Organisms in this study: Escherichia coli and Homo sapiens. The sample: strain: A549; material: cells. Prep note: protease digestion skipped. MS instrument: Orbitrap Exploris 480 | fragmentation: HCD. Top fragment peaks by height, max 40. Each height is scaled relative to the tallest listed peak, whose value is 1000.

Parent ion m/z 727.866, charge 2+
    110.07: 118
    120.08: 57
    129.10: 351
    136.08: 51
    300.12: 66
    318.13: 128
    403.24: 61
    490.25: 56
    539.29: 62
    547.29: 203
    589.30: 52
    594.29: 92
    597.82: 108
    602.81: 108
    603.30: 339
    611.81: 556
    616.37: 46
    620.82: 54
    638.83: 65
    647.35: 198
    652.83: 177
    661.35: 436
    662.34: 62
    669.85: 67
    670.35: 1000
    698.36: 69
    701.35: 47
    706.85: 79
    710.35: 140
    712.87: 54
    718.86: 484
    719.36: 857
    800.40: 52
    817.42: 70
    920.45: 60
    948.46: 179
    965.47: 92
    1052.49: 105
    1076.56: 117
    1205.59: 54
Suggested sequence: VFRGRMSMKEVD (99%)
Modified residues: none; Formula: C61H103N19O18S2; Intensity explained: 57%
Fragment matches: 490.25 (y4), 1052.49 (y9), 403.24 (b3), 616.37 (b5), 965.47 (b8), 547.29 (b9^2), 611.81 (b10^2), 661.35 (b11^2), 817.42 (b7-NH3), 948.46 (b8-NH3), 1076.56 (b9-NH3), 1205.59 (b10-NH3), 602.81 (b10-H2O^2), 603.30 (b10-NH3^2), 652.83 (b11-NH3^2), 718.86 (p-H2O^2), 719.36 (p-NH3^2), 120.08 (F immonium)